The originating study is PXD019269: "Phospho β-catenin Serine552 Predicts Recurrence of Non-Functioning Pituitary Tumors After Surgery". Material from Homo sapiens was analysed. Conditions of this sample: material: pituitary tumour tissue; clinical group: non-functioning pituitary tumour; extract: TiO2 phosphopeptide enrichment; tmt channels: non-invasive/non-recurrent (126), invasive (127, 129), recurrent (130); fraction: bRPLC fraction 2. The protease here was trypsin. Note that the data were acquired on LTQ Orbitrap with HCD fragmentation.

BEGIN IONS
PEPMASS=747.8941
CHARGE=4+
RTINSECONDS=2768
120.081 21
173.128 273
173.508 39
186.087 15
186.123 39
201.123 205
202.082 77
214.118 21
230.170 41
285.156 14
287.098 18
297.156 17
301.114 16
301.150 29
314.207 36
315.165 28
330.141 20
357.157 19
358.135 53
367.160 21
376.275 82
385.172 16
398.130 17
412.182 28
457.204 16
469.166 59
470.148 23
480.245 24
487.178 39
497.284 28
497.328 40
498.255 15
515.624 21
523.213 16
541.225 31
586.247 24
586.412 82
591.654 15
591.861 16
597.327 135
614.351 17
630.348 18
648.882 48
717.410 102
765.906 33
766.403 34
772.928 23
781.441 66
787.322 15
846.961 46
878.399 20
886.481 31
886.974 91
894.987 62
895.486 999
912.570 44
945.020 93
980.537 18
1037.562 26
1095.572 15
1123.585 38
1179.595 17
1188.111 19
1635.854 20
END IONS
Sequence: SLLSNVEGDNAVPMQHNNRPTQPLK(tmt)
Confidence in the match: 99%
PTMs: a TMT 6/10/11-plex tag on K25; Formula: C124[13C]4H211N38[15N]O41S; Precursor mass error: +0.8 ppm; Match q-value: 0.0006; Species: Homo sapiens; Precursor neutral mass: 2987.547 Da
Identified fragments:
ion	m/z
y1	376.275
y3	586.412
y6	912.570
y8^2	591.861
y9^2	648.882
y10^2	717.410
y11^2	781.441
y12^2	846.961
y13^2	895.486
y13^3	597.327
y14^2	945.020
y14^3	630.348
y15^2	980.537
y16^2	1037.562
y18^2	1123.585
y19^2	1188.111
b2	201.123
b3	314.207
b6	614.351
y11-NH3^2	772.928
y13-H2O^2	886.481
y13-NH3^2	886.974
y19-NH3^2	1179.595
b5-NH3	498.255
a2	173.128
internal-NA	186.087
internal-NV-CO	186.123
internal-SN	202.082
internal-NV	214.118
internal-NAV	285.156
internal-GDN	287.098
internal-LSN-H2O	297.156
internal-DNA	301.114
internal-SNV	301.150
internal-LSN	315.165
internal-PMQ	357.157
internal-GDNA	358.135
tag ion	230.170